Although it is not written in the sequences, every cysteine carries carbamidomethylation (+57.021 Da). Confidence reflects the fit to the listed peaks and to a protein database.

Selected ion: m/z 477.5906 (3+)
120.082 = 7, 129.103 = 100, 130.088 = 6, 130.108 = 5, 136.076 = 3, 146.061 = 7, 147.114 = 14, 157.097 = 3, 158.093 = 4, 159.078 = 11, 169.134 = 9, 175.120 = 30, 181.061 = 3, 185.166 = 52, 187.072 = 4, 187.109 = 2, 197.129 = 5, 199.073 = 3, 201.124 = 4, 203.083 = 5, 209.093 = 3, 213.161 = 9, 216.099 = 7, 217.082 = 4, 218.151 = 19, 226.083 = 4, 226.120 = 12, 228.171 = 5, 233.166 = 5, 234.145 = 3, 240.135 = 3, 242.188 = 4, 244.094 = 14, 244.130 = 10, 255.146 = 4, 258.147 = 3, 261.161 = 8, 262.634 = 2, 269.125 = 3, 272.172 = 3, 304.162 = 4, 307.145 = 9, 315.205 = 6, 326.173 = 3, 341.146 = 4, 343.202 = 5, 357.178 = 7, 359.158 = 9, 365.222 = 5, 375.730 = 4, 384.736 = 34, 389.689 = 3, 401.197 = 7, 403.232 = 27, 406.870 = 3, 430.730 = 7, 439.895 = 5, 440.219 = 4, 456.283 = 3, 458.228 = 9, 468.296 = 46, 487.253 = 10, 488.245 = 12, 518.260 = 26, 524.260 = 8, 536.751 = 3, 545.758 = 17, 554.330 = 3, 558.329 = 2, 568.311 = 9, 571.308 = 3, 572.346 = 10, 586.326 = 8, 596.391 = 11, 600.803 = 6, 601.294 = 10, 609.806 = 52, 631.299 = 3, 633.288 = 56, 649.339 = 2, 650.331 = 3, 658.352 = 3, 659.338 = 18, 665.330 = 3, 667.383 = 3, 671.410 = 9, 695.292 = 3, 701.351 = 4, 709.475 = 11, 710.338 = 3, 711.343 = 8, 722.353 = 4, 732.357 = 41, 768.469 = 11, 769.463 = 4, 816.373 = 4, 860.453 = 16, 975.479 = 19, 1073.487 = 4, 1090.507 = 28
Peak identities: y1 +R (175.12), y2 +E (304.16), y3 +V (403.23), y4 +D (518.26), y5 +D (633.29), y6 +V (732.36), y7 +K (860.45), y7^2 (430.73), y8 +D (975.48), y8^2 (488.25), y9 +D (1090.51), y9^2 (545.76), y10^2 +K (609.81), y10^3 (406.87), y11^2 +V (659.34), y11^3 (439.90), b2 +IV (213.16), b4 +KD (456.28), b5 +D (571.31), y1-NH3 (158.09), y9-NH3 (1073.49), y9-H2O^2 (536.75), y10-H2O^2 (600.80), y10-NH3^2 (601.29), y11-H2O^2 (650.33), a2 (185.17), int VK (228.17), int KD (244.13), int VKD (343.20), int KDD (359.16), int VKDD (458.23), int KDDK (487.25)
Best match: IVKDDKVDDVER
Match confidence: 99%
Alternatives: -
Formula: C60H103N17O23
Mass error: +6.1 ppm
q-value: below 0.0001
Observed mass: 1429.750 Da
Residues whose order the peaks leave open: none

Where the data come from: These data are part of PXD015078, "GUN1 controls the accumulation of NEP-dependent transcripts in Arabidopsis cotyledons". The sample was prepared from Arabidopsis thaliana. Proteins were proteolysed with trypsin. Which instrument? Q Exactive.